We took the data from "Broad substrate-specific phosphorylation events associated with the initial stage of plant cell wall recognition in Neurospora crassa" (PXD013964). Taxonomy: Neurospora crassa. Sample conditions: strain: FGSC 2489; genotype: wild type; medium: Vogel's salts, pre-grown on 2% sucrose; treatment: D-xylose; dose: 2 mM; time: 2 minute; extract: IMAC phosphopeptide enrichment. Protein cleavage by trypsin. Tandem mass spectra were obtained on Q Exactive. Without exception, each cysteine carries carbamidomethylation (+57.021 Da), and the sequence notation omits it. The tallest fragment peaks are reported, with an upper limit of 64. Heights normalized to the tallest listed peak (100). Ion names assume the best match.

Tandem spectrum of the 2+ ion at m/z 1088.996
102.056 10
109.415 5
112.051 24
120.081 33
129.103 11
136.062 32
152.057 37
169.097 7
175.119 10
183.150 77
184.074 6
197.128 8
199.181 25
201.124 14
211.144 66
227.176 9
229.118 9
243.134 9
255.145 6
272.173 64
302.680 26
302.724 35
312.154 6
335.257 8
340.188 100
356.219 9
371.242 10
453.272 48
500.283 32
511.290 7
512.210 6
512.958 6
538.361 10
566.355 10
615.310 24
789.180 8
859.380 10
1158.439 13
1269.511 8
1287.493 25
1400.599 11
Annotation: 175.119 (y1), 272.173 (y2), 371.242 (y3), 500.283 (y4), 615.310 (y5), 859.380 (y7), 227.176 (b2), 566.355 (b5), 255.145 (y2-NH3), 1287.493 (y11-H3PO4), 199.181 (a2), 538.361 (a5), 340.188 (int. PLE), 356.219 (int. LEL), 453.272 (int. LPLE), 102.056 (E immonium)
Proposed peptide: LLPLELLES[Phospho]DDEDDEVPR (0.98)
Chemical formula: C90H146N21O39P | Theoretical neutral mass: 2175.9824 Da | Protein match: U3 snoRNA associated (NCU07551, Q7S2Z8) | Position in protein: 258-275 | Organism: Neurospora crassa | Residues the ladder does not order: P3-E5, L6-D11, E12-D13